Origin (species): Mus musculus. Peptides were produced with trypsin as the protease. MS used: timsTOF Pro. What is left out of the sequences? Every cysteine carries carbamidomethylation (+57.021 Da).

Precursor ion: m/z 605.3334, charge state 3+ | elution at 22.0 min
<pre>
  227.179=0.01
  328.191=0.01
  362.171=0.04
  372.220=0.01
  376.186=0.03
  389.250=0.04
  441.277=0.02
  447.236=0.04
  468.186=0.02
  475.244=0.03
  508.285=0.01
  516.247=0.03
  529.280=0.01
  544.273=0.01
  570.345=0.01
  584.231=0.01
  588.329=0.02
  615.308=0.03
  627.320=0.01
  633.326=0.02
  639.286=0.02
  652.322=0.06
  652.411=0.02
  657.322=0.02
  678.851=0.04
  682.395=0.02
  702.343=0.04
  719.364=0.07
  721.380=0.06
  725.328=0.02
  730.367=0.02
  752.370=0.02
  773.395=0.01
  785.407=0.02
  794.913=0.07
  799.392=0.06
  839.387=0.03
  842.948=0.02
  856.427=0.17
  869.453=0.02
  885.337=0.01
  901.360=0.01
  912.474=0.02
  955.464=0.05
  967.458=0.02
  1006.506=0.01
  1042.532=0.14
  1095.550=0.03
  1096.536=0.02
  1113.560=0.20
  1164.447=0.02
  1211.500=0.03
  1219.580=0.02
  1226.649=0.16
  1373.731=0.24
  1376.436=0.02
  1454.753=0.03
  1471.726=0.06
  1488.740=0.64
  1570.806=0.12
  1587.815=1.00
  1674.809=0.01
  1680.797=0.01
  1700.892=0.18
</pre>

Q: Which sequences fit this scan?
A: LIVDFLASVHNTDNKK - 99%

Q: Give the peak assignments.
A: 227.179 = b2, 362.171 = VDF internal, 372.220 = y3-17, 376.186 = DFL internal, 389.250 = y3, 441.277 = b4, 468.186 = HNTD internal, 588.329 = b5, 678.851 = y12-17^2+, 702.343 = y6-17, 719.364 = y6, 785.407 = y14-18^2+, 839.387 = y7-17, 856.427 = y7, 1042.532 = y9, 1095.550 = y10-18, 1096.536 = y10-17, 1113.560 = y10, 1226.649 = y11, 1373.731 = y12, 1471.726 = y13-17, 1488.740 = y13, 1570.806 = y14-17, 1587.815 = y14, 1700.892 = y15

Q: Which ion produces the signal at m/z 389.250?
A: The peak at m/z 389.250 is the ion y3, which here means the last 3 residues (NKK), charge 1+.

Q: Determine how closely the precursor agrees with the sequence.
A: m/z calculated: 605.3317. Resulting error: +2.7 ppm.